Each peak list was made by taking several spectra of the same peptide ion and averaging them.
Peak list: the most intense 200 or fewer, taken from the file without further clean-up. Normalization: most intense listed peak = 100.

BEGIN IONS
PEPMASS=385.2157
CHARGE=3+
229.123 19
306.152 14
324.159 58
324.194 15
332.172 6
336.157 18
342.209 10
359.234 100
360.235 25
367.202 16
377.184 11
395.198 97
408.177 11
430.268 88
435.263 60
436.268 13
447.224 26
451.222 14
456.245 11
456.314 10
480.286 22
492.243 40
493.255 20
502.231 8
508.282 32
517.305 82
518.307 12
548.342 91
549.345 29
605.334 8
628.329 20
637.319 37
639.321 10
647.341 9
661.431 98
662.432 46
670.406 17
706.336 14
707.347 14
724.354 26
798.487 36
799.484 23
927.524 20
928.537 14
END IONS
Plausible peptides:
1. SVHALESALAR, almost certain, 99%
PTMs: none | Chemical formula: C49H84N16O16 | Intensity explained: 52% | Order taken from the database: S1-H3, L9-R11
Ion assignments: 229.123 y2-NH3 | 306.152 b3-H2O | 324.159 b3 | 342.209 y3-NH3 | 359.234 y3 | 360.235 y3 M+1 | 367.202 a4 | 377.184 b4-H2O | 395.198 b4 | 430.268 y4 | 451.222 int(HALE) | 480.286 a5 | 508.282 b5 | 517.305 y5 | 518.307 y5 M+1 | 628.329 y6-H2O | 637.319 b6 | 706.336 b7-H2O | 724.354 b7

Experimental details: organism=Zea mays. Note that fragmentation was by CID.